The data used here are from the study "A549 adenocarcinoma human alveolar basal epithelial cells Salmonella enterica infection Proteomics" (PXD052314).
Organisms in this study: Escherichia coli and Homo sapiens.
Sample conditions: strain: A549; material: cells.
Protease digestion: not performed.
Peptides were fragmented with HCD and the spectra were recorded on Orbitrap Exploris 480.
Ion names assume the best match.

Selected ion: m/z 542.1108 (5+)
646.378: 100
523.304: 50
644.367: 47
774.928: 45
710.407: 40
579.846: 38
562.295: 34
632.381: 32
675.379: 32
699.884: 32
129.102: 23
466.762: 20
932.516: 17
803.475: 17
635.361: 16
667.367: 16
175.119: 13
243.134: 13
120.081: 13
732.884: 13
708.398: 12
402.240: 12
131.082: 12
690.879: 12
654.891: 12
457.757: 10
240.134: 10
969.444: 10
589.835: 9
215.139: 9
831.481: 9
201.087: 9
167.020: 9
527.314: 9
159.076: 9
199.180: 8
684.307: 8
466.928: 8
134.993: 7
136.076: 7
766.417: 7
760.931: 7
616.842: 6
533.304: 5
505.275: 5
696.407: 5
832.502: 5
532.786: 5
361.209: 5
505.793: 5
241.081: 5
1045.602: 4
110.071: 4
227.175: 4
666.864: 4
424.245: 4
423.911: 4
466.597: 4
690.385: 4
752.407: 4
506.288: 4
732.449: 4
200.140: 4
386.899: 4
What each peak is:
646.378	b11^2+
523.304	y9^2+
644.367	y11^2+
774.928	b13^2+
710.407	b12^2+
579.846	y10^2+
562.295	y5
675.379	y6
699.884	y12-17^2+
466.762	y8^2+
932.516	y8
803.475	y7
635.361	b16^3+
175.119	y1
243.134	EL internal
708.398	y12^2+
402.240	y7^2+
457.757	y8-18^2+
589.835	b10^2+
215.139	EL-28 internal
199.180	LI-28 internal
766.417	b13-17^2+
505.275	y4
361.209	b9^3+
505.793	b8^2+
1045.602	y9
227.175	LI internal
200.140	a2
386.899	y10^3+
Match: NLIDRRELAPLQELIEKLGSKDR
Estimated confidence: very high, 99%
Modified residues: none
Molecular formula: C117H204N36O37
Precursor mass error: -0.4 ppm
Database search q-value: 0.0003
From protein: MOB kinase activator 1A (MOB1A, Q9H8S9)
Protein positions: 194-216
Taxon: Homo sapiens
Residues the ladder does not order: N1-L8, S20-D22